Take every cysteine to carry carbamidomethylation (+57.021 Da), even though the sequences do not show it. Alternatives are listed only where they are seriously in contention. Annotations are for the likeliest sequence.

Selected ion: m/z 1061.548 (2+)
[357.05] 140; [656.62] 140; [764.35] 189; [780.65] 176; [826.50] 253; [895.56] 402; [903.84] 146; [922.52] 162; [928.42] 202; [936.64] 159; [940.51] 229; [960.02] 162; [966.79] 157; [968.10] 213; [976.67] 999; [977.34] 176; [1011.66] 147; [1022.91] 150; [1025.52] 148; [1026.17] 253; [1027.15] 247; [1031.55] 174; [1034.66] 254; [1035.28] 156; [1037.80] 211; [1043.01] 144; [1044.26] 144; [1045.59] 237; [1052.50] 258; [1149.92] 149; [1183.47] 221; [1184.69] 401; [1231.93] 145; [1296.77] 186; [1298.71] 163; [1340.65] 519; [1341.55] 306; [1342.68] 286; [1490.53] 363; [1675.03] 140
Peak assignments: y12 = 1183.47, y13 = 1296.77, y19(2+) = 928.42, y20(2+) = 976.67, y21(2+) = 1026.17, b9 = 826.50, b14 = 1340.65, y8-18 = 764.35, y10-18 = 977.34, b14 M+1 = 1341.55
ID: AVPSGDSLVIMGNVASGPPPEK
Probability: 90%
Next best: none found
PTMs: none | Chemical formula: C92H152N24O31S | Calculated mass: 2121.0776 Da | Intensity explained: 36% | Backbone bonds with an ion: 6 of 21 | Source protein: Ribonuclease (KP509_26G032900, A0A8T2RM75) | Observed mass: 2121.081 Da | Order not fixed by the main ion series: S4-V9, M11-V14, A15-K22

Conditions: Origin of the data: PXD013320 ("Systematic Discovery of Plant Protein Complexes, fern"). This sample is of Ceratopteris richardii origin. The sample: run type: fraction series; material: frond extract; extract: native extract, size exclusion chromatography. Enzyme: trypsin. MS instrument: Orbitrap Fusion. Fragment m/z values are accurate only to about 0.5.